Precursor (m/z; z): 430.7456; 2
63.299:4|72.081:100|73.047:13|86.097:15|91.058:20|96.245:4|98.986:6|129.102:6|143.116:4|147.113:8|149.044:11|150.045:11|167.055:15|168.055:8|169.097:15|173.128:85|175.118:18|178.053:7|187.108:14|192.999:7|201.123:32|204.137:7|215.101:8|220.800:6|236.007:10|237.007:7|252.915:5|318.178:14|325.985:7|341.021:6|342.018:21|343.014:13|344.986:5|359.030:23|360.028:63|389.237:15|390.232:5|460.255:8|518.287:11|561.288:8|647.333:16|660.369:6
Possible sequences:
#1 SLVTAANGK	very strong, 99%
Modifications: none
Theoretical neutral mass: 859.4763 Da
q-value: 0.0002
Source protein: Maltooligosaccharide ABC transporter solute-binding lipoprotein (malX, P59213)
Position in protein: 131-139
Species: Streptococcus pneumoniae
Peak labels:
ion	m/z
imm. V	72.081
imm. L/I	86.097
y1-H2O+	129.102
y1+	147.113
a2+	173.128
y2-NH3+	187.108
b2+	201.123
y2+	204.137
y3+	318.178
y5+	460.255
y7+	660.369

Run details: Sampled organism(s): Streptococcus pneumoniae TIGR4. Sample details: strain: TIGR4; material: purified 70S ribosome; extract: in-gel trypsin digest, three gel slices. The protease used was trypsin. Instrument for these spectra: Q Exactive HF.